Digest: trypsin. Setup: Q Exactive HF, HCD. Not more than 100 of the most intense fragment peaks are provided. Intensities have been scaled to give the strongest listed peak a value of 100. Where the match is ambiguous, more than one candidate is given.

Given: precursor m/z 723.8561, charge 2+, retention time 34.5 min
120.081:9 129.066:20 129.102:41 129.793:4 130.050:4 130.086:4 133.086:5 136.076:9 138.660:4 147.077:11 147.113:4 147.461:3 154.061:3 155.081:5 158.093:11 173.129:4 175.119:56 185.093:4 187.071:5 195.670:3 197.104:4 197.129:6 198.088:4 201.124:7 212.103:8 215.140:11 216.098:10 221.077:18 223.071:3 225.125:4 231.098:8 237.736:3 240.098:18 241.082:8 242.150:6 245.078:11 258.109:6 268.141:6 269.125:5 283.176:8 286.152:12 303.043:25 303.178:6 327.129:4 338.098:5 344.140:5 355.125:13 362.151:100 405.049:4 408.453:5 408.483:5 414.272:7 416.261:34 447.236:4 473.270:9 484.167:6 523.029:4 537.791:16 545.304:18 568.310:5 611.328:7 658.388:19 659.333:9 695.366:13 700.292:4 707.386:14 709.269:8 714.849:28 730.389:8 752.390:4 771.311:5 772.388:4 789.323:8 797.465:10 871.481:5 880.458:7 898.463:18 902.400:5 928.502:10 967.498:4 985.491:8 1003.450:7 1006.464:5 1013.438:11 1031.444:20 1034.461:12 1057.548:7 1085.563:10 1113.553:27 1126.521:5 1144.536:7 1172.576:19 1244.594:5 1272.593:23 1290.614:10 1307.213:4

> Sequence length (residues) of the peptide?
The peptide has 11 residues.

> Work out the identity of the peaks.
175.119  y1 +R
303.178  y2 +Q
416.261  y3 +L
545.304  y4 +E
658.388  y5 +L
473.270  y7++ +MR
537.791  y8++ +E
659.333  y10++ +QD
258.109  b2 +EQ
789.323  b6
902.400  b7 +L
1031.444  b8 +E
1144.536  b9 +L
1272.593  b10 +Q
158.093  y1-NH3
286.152  y2-NH3
797.465  y6-NH3
928.502  y7-NH3
1057.548  y8-NH3
1172.576  y9-NH3
240.098  b2-H2O
241.082  b2-NH3
355.125  b3-H2O
484.167  b4-H2O
771.311  b6-H2O
1013.438  b8-H2O
1126.521  b9-H2O
1003.450  a8
1244.594  a10
714.849  prec-H2O++

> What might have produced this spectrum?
{"EQDEMRLELQR": 0.99}

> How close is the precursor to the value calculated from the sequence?
Using the theoretical m/z of 723.8539, one obtains an error of +3.0 ppm.

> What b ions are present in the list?
b2, b6, b7, b8, b9 and b10.